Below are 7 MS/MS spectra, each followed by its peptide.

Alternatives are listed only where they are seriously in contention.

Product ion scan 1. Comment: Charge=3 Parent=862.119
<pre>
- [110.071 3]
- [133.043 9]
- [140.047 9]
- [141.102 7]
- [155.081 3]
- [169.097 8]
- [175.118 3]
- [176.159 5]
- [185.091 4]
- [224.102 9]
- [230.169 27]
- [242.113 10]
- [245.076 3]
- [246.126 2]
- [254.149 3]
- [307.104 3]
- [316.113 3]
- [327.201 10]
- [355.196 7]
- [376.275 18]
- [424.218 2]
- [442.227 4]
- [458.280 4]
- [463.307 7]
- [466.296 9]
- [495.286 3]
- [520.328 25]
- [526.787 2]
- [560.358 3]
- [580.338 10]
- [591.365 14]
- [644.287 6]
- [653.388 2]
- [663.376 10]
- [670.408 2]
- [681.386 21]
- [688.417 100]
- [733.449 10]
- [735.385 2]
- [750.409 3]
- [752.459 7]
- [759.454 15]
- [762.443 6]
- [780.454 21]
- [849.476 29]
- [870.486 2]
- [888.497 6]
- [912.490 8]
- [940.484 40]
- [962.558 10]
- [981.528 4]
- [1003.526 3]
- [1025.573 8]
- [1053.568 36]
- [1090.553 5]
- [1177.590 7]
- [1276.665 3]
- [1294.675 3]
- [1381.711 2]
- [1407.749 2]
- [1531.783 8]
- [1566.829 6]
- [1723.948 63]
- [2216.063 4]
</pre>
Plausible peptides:
1. (tmt)-HVNTVC(cam)LPSGLSSDEAPAGSK(tmt) | 99%
Calculated monoisotopic mass: 2583.3368 Da
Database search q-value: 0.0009
Taxon: Nematostella vectensis
Assigned peaks:
<pre>
- [110.071 3] = imm(H)
- [133.043 9] = imm(C(cam))
- [140.047 9] = ?
- [141.102 7] = AP-CO internal
- [155.081 3] = ?
- [169.097 8] = AP internal
- [175.118 3] = ?
- [176.159 5] = ?
- [185.091 4] = PS internal
- [224.102 9] = PSG-H2O internal
- [230.169 27] = tag ion
- [242.113 10] = PSG internal
- [245.076 3] = DE internal
- [246.126 2] = ?
- [254.149 3] = ?
- [307.104 3] = ?
- [316.113 3] = DEA internal
- [327.201 10] = ?
- [355.196 7] = LPSG internal
- [376.275 18] = y1
- [424.218 2] = ?
- [442.227 4] = PSGLS internal
- [458.280 4] = ?
- [463.307 7] = y2
- [466.296 9] = b2
- [495.286 3] = ?
- [520.328 25] = y3
- [526.787 2] = ?
- [560.358 3] = ?
- [580.338 10] = b3
- [591.365 14] = y4
- [644.287 6] = ?
- [653.388 2] = a4
- [663.376 10] = b4-H2O
- [670.408 2] = y5-H2O
- [681.386 21] = b4
- [688.417 100] = y5
- [733.449 10] = ?
- [735.385 2] = ?
- [750.409 3] = ?
- [752.459 7] = a5
- [759.454 15] = y6
- [762.443 6] = b5-H2O
- [780.454 21] = b5
- [849.476 29] = ?
- [870.486 2] = y7-H2O
- [888.497 6] = y7
- [912.490 8] = a6
- [940.484 40] = b6
- [962.558 10] = ?
- [981.528 4] = ?
- [1003.526 3] = y8
- [1025.573 8] = a7
- [1053.568 36] = b7
- [1090.553 5] = y9
- [1177.590 7] = y10
- [1276.665 3] = b10-H2O
- [1294.675 3] = b10
- [1381.711 2] = ?
- [1407.749 2] = b11
- [1531.783 8] = y14
- [1566.829 6] = ?
- [1723.948 63] = ?
- [2216.063 4] = ?
</pre>

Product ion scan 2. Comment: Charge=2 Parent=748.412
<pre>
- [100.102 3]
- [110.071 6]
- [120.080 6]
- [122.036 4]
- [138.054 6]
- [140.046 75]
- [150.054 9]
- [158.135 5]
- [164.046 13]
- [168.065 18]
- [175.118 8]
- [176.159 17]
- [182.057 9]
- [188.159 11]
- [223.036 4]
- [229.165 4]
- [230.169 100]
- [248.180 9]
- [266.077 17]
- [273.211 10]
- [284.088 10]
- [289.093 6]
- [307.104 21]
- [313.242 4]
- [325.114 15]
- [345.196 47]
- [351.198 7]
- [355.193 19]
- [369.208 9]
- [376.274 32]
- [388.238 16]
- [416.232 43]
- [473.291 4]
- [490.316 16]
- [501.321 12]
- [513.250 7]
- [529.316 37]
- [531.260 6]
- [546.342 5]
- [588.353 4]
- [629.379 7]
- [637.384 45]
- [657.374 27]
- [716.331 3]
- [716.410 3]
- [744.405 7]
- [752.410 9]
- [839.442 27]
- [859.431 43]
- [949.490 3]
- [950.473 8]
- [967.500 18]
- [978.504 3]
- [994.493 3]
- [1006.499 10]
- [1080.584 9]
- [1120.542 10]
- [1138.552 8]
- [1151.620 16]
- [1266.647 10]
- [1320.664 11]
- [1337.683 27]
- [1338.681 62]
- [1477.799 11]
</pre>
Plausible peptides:
1. (tmt)-DALQSDFNK(tmt) | 99%
Calculated monoisotopic mass: 1494.8084 Da
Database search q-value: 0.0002
Taxon: Nematostella vectensis
Assigned peaks:
<pre>
- [100.102 3] = ?
- [110.071 6] = ?
- [120.080 6] = imm(F)
- [122.036 4] = ?
- [138.054 6] = ?
- [140.046 75] = ?
- [150.054 9] = ?
- [158.135 5] = ?
- [164.046 13] = ?
- [168.065 18] = ?
- [175.118 8] = ?
- [176.159 17] = ?
- [182.057 9] = ?
- [188.159 11] = ?
- [223.036 4] = ?
- [229.165 4] = ?
- [230.169 100] = tag ion
- [248.180 9] = ?
- [266.077 17] = ?
- [273.211 10] = ?
- [284.088 10] = ?
- [289.093 6] = ?
- [307.104 21] = ?
- [313.242 4] = ?
- [325.114 15] = ?
- [345.196 47] = b1
- [351.198 7] = ?
- [355.193 19] = ?
- [369.208 9] = ?
- [376.274 32] = y1
- [388.238 16] = a2
- [416.232 43] = b2
- [473.291 4] = y2-NH3
- [490.316 16] = y2
- [501.321 12] = a3
- [513.250 7] = ?
- [529.316 37] = b3
- [531.260 6] = ?
- [546.342 5] = ?
- [588.353 4] = ?
- [629.379 7] = a4
- [637.384 45] = y3
- [657.374 27] = b4
- [716.331 3] = ?
- [716.410 3] = a5
- [744.405 7] = b5
- [752.410 9] = y4
- [839.442 27] = y5
- [859.431 43] = b6
- [949.490 3] = y6-H2O
- [950.473 8] = y6-NH3
- [967.500 18] = y6
- [978.504 3] = a7
- [994.493 3] = ?
- [1006.499 10] = b7
- [1080.584 9] = y7
- [1120.542 10] = b8
- [1138.552 8] = ?
- [1151.620 16] = y8
- [1266.647 10] = ?
- [1320.664 11] = ?
- [1337.683 27] = ?
- [1338.681 62] = ?
- [1477.799 11] = ?
</pre>

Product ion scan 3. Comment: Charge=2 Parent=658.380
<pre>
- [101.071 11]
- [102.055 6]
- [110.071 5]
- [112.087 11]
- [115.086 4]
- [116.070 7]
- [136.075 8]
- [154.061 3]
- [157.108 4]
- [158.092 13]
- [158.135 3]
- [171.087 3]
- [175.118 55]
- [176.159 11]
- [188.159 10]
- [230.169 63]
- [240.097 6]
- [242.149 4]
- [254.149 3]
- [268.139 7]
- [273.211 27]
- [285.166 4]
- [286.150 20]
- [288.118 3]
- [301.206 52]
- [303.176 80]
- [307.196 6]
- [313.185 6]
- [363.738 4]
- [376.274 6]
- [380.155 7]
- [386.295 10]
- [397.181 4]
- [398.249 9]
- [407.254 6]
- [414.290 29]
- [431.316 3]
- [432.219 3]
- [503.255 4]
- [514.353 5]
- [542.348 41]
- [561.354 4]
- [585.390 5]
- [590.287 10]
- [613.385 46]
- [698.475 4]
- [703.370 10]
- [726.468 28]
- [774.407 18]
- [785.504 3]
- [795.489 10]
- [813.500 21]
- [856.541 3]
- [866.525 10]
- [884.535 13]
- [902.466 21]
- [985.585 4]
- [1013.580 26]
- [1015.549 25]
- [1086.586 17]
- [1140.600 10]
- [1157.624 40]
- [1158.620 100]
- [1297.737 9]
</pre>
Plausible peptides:
1. (tmt)-ALQALSAEQR | 99%
Calculated monoisotopic mass: 1314.7459 Da
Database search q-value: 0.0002
Taxon: Nematostella vectensis
Assigned peaks:
<pre>
- [101.071 11] = imm(Q)
- [102.055 6] = imm(E)
- [110.071 5] = ?
- [112.087 11] = imm(R-NH3)
- [115.086 4] = ?
- [116.070 7] = ?
- [136.075 8] = ?
- [154.061 3] = ?
- [157.108 4] = y1-H2O
- [158.092 13] = y1-NH3
- [158.135 3] = ?
- [171.087 3] = ?
- [175.118 55] = y1
- [176.159 11] = ?
- [188.159 10] = ?
- [230.169 63] = tag ion
- [240.097 6] = ?
- [242.149 4] = LQ internal
- [254.149 3] = ?
- [268.139 7] = ?
- [273.211 27] = a1
- [285.166 4] = y2-H2O
- [286.150 20] = y2-NH3
- [288.118 3] = SAE internal
- [301.206 52] = b1
- [303.176 80] = y2
- [307.196 6] = ?
- [313.185 6] = LQA internal
- [363.738 4] = ?
- [376.274 6] = ?
- [380.155 7] = ?
- [386.295 10] = a2
- [397.181 4] = ?
- [398.249 9] = ?
- [407.254 6] = ?
- [414.290 29] = b2
- [431.316 3] = ?
- [432.219 3] = y3
- [503.255 4] = y4
- [514.353 5] = a3
- [542.348 41] = b3
- [561.354 4] = ?
- [585.390 5] = a4
- [590.287 10] = y5
- [613.385 46] = b4
- [698.475 4] = a5
- [703.370 10] = y6
- [726.468 28] = b5
- [774.407 18] = y7
- [785.504 3] = a6
- [795.489 10] = b6-H2O
- [813.500 21] = b6
- [856.541 3] = a7
- [866.525 10] = b7-H2O
- [884.535 13] = b7
- [902.466 21] = y8
- [985.585 4] = a8
- [1013.580 26] = b8
- [1015.549 25] = y9
- [1086.586 17] = ?
- [1140.600 10] = ?
- [1157.624 40] = ?
- [1158.620 100] = ?
- [1297.737 9] = ?
</pre>

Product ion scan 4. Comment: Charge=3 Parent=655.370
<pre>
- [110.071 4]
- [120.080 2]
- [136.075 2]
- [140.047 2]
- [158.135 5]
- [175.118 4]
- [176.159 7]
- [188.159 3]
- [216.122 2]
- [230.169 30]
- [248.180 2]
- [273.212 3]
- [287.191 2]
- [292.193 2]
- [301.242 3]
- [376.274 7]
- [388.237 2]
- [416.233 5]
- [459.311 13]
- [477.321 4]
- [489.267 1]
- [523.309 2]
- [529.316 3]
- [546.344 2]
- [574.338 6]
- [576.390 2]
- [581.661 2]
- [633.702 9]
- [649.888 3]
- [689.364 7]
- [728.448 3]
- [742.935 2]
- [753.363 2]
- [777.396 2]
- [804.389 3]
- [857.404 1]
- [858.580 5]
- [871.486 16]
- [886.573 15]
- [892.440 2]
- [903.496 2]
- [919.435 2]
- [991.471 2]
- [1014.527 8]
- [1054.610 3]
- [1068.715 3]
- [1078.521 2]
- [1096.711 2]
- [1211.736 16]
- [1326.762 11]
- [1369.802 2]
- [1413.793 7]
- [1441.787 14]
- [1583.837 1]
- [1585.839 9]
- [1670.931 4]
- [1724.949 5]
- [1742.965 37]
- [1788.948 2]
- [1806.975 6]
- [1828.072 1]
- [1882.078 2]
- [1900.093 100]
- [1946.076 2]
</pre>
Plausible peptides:
1. (tmt)-GELK(tmt)PLDDDM(ox)K(tmt) | 99%
Calculated monoisotopic mass: 1963.0905 Da
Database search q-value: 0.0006
Assigned peaks:
<pre>
- [110.071 4] = ?
- [120.080 2] = ?
- [136.075 2] = ?
- [140.047 2] = ?
- [158.135 5] = ?
- [175.118 4] = ?
- [176.159 7] = ?
- [188.159 3] = ?
- [216.122 2] = ?
- [230.169 30] = tag ion
- [248.180 2] = ?
- [273.212 3] = ?
- [287.191 2] = b1
- [292.193 2] = ?
- [301.242 3] = ?
- [376.274 7] = y1
- [388.237 2] = a2
- [416.233 5] = b2
- [459.311 13] = y2-CH4SO
- [477.321 4] = ?
- [489.267 1] = ?
- [523.309 2] = y2
- [529.316 3] = b3
- [546.344 2] = ?
- [574.338 6] = y3-CH4SO
- [576.390 2] = ?
- [581.661 2] = ?
- [633.702 9] = ?
- [649.888 3] = ?
- [689.364 7] = y4-CH4SO
- [728.448 3] = ?
- [742.935 2] = ?
- [753.363 2] = y4
- [777.396 2] = ?
- [804.389 3] = y5-CH4SO
- [857.404 1] = ?
- [858.580 5] = a4
- [871.486 16] = ?
- [886.573 15] = b4
- [892.440 2] = ?
- [903.496 2] = ?
- [919.435 2] = ?
- [991.471 2] = ?
- [1014.527 8] = y7-CH4SO
- [1054.610 3] = ?
- [1068.715 3] = a6
- [1078.521 2] = y7
- [1096.711 2] = b6
- [1211.736 16] = b7
- [1326.762 11] = b8
- [1369.802 2] = ?
- [1413.793 7] = a9
- [1441.787 14] = b9
- [1583.837 1] = ?
- [1585.839 9] = ?
- [1670.931 4] = ?
- [1724.949 5] = ?
- [1742.965 37] = ?
- [1788.948 2] = ?
- [1806.975 6] = ?
- [1828.072 1] = ?
- [1882.078 2] = ?
- [1900.093 100] = ?
- [1946.076 2] = ?
</pre>

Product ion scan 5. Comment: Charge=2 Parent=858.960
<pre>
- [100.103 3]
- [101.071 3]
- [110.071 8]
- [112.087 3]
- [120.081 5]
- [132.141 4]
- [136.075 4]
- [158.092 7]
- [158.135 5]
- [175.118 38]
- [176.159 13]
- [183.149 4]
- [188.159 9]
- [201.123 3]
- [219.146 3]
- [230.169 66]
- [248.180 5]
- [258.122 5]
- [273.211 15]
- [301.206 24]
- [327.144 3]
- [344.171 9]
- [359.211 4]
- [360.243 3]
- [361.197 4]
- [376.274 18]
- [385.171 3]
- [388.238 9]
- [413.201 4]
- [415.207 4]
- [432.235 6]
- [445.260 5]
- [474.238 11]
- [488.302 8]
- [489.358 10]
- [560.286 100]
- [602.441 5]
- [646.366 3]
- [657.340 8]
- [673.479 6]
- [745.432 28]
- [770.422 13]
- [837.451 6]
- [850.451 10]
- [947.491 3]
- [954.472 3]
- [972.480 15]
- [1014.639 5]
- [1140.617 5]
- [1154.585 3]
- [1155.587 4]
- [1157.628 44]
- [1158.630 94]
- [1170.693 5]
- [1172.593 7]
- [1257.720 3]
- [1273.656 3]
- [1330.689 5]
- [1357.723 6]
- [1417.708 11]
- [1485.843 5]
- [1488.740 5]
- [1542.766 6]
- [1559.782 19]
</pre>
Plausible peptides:
1. (tmt)-ASGDPISDVTLAWR | 99%
Calculated monoisotopic mass: 1715.9045 Da
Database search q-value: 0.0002
Taxon: Nematostella vectensis
Assigned peaks:
<pre>
- [100.103 3] = ?
- [101.071 3] = ?
- [110.071 8] = ?
- [112.087 3] = imm(R-NH3)
- [120.081 5] = ?
- [132.141 4] = ?
- [136.075 4] = ?
- [158.092 7] = y1-NH3
- [158.135 5] = ?
- [175.118 38] = y1
- [176.159 13] = ?
- [183.149 4] = ?
- [188.159 9] = ?
- [201.123 3] = IS internal
- [219.146 3] = ?
- [230.169 66] = tag ion
- [248.180 5] = ?
- [258.122 5] = AW internal
- [273.211 15] = a1
- [301.206 24] = b1
- [327.144 3] = ?
- [344.171 9] = y2-NH3
- [359.211 4] = ?
- [360.243 3] = a2
- [361.197 4] = y2
- [376.274 18] = ?
- [385.171 3] = ?
- [388.238 9] = b2
- [413.201 4] = DPIS internal
- [415.207 4] = y3-NH3
- [432.235 6] = y3
- [445.260 5] = b3
- [474.238 11] = ?
- [488.302 8] = ?
- [489.358 10] = ?
- [560.286 100] = b4
- [602.441 5] = ?
- [646.366 3] = y5
- [657.340 8] = b5
- [673.479 6] = ?
- [745.432 28] = y6
- [770.422 13] = b6
- [837.451 6] = ?
- [850.451 10] = precursor-NH3++
- [947.491 3] = y8
- [954.472 3] = b8-H2O
- [972.480 15] = b8
- [1014.639 5] = ?
- [1140.617 5] = ?
- [1154.585 3] = b10-H2O
- [1155.587 4] = b10-H2O 13C
- [1157.628 44] = y10
- [1158.630 94] = ?
- [1170.693 5] = ?
- [1172.593 7] = b10
- [1257.720 3] = ?
- [1273.656 3] = ?
- [1330.689 5] = ?
- [1357.723 6] = ?
- [1417.708 11] = ?
- [1485.843 5] = ?
- [1488.740 5] = ?
- [1542.766 6] = ?
- [1559.782 19] = ?
</pre>

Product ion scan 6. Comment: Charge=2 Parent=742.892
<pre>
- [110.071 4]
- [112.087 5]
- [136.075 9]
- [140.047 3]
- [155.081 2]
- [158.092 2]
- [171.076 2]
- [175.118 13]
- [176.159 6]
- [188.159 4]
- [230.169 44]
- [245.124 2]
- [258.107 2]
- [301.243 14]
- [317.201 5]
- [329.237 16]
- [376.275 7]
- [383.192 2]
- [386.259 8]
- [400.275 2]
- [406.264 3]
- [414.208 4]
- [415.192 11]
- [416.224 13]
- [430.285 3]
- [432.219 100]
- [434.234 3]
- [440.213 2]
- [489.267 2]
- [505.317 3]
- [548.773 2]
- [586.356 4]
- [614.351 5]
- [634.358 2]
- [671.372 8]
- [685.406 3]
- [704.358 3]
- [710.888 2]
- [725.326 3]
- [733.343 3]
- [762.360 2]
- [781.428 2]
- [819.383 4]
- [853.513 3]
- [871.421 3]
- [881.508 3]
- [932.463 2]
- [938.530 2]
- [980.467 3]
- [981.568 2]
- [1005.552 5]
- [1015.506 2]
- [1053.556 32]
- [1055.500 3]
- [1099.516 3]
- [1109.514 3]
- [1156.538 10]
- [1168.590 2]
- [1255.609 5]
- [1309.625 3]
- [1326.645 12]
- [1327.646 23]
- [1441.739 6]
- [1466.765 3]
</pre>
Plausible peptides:
1. (tmt)-SLC(cam)NFEEK(tmt) | 90%
Calculated monoisotopic mass: 1483.7747 Da
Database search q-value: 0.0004
Taxon: Nematostella vectensis
Assigned peaks:
<pre>
- [110.071 4] = ?
- [112.087 5] = ?
- [136.075 9] = ?
- [140.047 3] = ?
- [155.081 2] = ?
- [158.092 2] = ?
- [171.076 2] = ?
- [175.118 13] = ?
- [176.159 6] = ?
- [188.159 4] = ?
- [230.169 44] = tag ion
- [245.124 2] = ?
- [258.107 2] = ?
- [301.243 14] = ?
- [317.201 5] = b1
- [329.237 16] = ?
- [376.275 7] = y1
- [383.192 2] = ?
- [386.259 8] = ?
- [400.275 2] = ?
- [406.264 3] = ?
- [414.208 4] = ?
- [415.192 11] = ?
- [416.224 13] = ?
- [430.285 3] = b2
- [432.219 100] = ?
- [434.234 3] = ?
- [440.213 2] = ?
- [489.267 2] = ?
- [505.317 3] = y2
- [548.773 2] = ?
- [586.356 4] = ?
- [614.351 5] = ?
- [634.358 2] = y3
- [671.372 8] = ?
- [685.406 3] = ?
- [704.358 3] = b4
- [710.888 2] = ?
- [725.326 3] = ?
- [733.343 3] = ?
- [762.360 2] = ?
- [781.428 2] = y4
- [819.383 4] = ?
- [853.513 3] = ?
- [871.421 3] = ?
- [881.508 3] = ?
- [932.463 2] = ?
- [938.530 2] = ?
- [980.467 3] = b6
- [981.568 2] = ?
- [1005.552 5] = ?
- [1015.506 2] = ?
- [1053.556 32] = ?
- [1055.500 3] = y6
- [1099.516 3] = ?
- [1109.514 3] = b7
- [1156.538 10] = ?
- [1168.590 2] = y7
- [1255.609 5] = ?
- [1309.625 3] = ?
- [1326.645 12] = ?
- [1327.646 23] = ?
- [1441.739 6] = ?
- [1466.765 3] = ?
</pre>

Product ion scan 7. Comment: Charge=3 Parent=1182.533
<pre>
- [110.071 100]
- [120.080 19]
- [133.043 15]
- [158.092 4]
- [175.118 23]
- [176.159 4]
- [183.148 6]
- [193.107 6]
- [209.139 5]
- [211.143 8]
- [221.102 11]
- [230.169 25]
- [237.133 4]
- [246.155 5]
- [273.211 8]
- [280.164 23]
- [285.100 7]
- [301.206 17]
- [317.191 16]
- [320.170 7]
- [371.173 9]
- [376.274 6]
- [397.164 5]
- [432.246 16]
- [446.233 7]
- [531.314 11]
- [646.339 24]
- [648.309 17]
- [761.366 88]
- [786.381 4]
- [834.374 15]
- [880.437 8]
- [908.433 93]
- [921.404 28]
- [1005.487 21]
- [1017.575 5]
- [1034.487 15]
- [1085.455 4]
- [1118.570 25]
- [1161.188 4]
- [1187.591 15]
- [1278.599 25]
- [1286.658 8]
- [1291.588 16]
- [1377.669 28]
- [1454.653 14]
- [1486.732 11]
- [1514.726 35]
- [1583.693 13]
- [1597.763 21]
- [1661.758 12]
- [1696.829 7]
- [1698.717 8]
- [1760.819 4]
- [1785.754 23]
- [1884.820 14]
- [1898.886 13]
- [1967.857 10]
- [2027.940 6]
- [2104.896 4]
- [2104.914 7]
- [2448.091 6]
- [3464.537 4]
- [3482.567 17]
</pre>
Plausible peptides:
1. (tmt)-AMVDDFPLC(cam)VHM(ox)VSDEYEQLSGEAMEAAR | 99%
Calculated monoisotopic mass: 3544.5822 Da
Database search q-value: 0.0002
Taxon: Nematostella vectensis
Assigned peaks:
<pre>
- [110.071 100] = imm(H)
- [120.080 19] = imm(F)
- [133.043 15] = imm(C(cam))
- [158.092 4] = y1-NH3
- [175.118 23] = y1
- [176.159 4] = ?
- [183.148 6] = PL-CO internal
- [193.107 6] = ?
- [209.139 5] = VH-CO internal
- [211.143 8] = PL internal
- [221.102 11] = ?
- [230.169 25] = tag ion
- [237.133 4] = VH internal
- [246.155 5] = y2
- [273.211 8] = a1
- [280.164 23] = ?
- [285.100 7] = HM(ox) internal
- [301.206 17] = b1
- [317.191 16] = y3
- [320.170 7] = ?
- [371.173 9] = PLC(cam) internal
- [376.274 6] = ?
- [397.164 5] = C(cam)VH internal
- [432.246 16] = b2
- [446.233 7] = y4
- [531.314 11] = b3
- [646.339 24] = b4
- [648.309 17] = y6
- [761.366 88] = b5
- [786.381 4] = ?
- [834.374 15] = y8
- [880.437 8] = a6
- [908.433 93] = b6
- [921.404 28] = y9
- [1005.487 21] = b7
- [1017.575 5] = ?
- [1034.487 15] = y10
- [1085.455 4] = ?
- [1118.570 25] = b8
- [1161.188 4] = ?
- [1187.591 15] = ?
- [1278.599 25] = b9
- [1286.658 8] = ?
- [1291.588 16] = y12
- [1377.669 28] = b10
- [1454.653 14] = y13
- [1486.732 11] = a11
- [1514.726 35] = b11
- [1583.693 13] = y14
- [1597.763 21] = b12-CH4SO
- [1661.758 12] = b12
- [1696.829 7] = b13-CH4SO
- [1698.717 8] = y15
- [1760.819 4] = b13
- [1785.754 23] = y16
- [1884.820 14] = y17
- [1898.886 13] = b15-CH4SO
- [1967.857 10] = y18-CH4SO
- [2027.940 6] = b16-CH4SO
- [2104.896 4] = ?
- [2104.914 7] = y19-CH4SO
- [2448.091 6] = b19-CH4SO
- [3464.537 4] = ?
- [3482.567 17] = ?
</pre>

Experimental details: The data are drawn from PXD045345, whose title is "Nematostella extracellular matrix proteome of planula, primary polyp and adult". Species: Nematostella vectensis. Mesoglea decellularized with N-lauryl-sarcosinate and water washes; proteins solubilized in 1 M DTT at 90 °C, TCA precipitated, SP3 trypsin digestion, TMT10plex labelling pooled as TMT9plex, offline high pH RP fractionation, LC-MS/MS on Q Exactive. Cleaved with trypsin. The instrument was Q Exactive.